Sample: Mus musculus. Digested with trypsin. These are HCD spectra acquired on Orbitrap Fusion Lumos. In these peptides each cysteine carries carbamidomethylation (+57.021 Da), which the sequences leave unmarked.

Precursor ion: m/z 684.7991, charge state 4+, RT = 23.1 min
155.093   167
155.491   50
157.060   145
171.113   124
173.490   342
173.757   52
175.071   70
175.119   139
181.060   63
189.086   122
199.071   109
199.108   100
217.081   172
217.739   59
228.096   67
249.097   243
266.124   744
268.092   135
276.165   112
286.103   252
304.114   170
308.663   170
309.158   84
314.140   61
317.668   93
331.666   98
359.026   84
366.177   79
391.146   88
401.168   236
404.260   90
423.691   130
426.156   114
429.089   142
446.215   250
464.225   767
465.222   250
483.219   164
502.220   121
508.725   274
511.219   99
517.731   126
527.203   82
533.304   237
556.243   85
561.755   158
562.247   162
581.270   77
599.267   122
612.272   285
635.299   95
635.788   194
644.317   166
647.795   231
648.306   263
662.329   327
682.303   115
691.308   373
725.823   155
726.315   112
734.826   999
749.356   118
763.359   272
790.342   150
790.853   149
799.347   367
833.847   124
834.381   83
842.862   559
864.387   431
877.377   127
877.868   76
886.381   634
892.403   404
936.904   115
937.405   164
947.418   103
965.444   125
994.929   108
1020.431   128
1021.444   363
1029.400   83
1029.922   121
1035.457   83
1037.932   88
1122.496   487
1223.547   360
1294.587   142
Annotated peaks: 157.060 = internal SS-H2O | 171.113 = internal PT-CO | 175.071 = internal SS | 175.119 = y1 | 189.086 = internal TS | 199.071 = internal DT-H2O | 199.108 = internal PT | 217.081 = internal DT | 249.097 = b2-NH3 | 266.124 = b2 | 276.165 = y2 | 286.103 = internal TSD-H2O | 304.114 = internal TSD | 331.666 = b6^2+ | 366.177 = b7-H2O^2+ | 391.146 = internal SDTS | 401.168 = internal PTSD | 404.260 = y3 | 423.691 = b8-H2O^2+ | 446.215 = b4-H2O | 464.225 = b4 | 483.219 = b9^2+ | 502.220 = y8-H2O^2+ | 511.219 = y8^2+ | 517.731 = b10-H2O^2+ | 533.304 = y4 | 561.755 = y9^2+ | 562.247 = y15^3+ | 599.267 = internal PTPTSD | 612.272 = y10^2+ | 644.317 = b6-H2O | 647.795 = y11^2+ | 662.329 = b6 | 682.303 = y12-H2O^2+ | 691.308 = y12^2+ | 725.823 = y13-H2O^2+ | 726.315 = y13-NH3^2+ | 734.826 = y13^2+ | 749.356 = b7 | 763.359 = y6 | 790.342 = y14-H2O^2+ | 799.347 = y14^2+ | 833.847 = y15-H2O^2+ | 842.862 = y15^2+ | 864.387 = b8 | 877.377 = y16-H2O^2+ | 877.868 = y16-NH3^2+ | 886.381 = y16^2+ | 892.403 = y7 | 936.904 = y17^2+ | 937.405 = y17^2+ isotope | 947.418 = b9-H2O | 965.444 = b9 | 1021.444 = y8 | 1029.400 = y19-NH3^2+ | 1035.457 = b10-NH3 | 1037.932 = y19^2+ | 1122.496 = y9 | 1223.547 = y10 | 1294.587 = y11
Best candidate: HQPTPTSDTSSESSATTEEDDEKTR (confidence 0.99)
Mods: none; Monoisotopic mass: 2735.1642 Da; Precursor error: +1.1 ppm; Intensity explained: 79%; Bonds covered: 20 of 24; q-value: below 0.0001; Taxon: Mus musculus; Precursor neutral mass: 2735.167 Da; Order taken from the database: H1-Q2, P3-T4, P5-T6